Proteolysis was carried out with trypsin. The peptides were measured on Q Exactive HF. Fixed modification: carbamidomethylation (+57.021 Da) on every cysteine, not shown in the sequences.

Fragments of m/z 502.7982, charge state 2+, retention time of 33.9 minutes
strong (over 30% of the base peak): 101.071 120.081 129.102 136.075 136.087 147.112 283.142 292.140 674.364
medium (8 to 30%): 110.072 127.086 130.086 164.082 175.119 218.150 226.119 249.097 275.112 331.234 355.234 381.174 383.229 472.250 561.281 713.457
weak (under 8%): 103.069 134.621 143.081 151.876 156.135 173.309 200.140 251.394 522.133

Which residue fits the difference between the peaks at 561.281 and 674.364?
The peaks are 113.083 apart, matching leucine or isoleucine (L/I) with residue mass 113.084.

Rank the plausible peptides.
* (+26)-HQPTAIIAK, fairly confident

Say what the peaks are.
Imm-Q: 101.07
Imm-H: 110.07
y1-H2O+: 129.10
y1-NH3+: 130.09
a1+: 136.09
y1+: 147.11
b1+: 164.08
y2-H2O+: 200.14
y2+: 218.15
int(QP): 226.12
b2-NH3+: 275.11
b2+: 292.14
y3+: 331.23
int(PTAI): 383.23
b5+: 561.28
b6+: 674.36
y7+: 713.46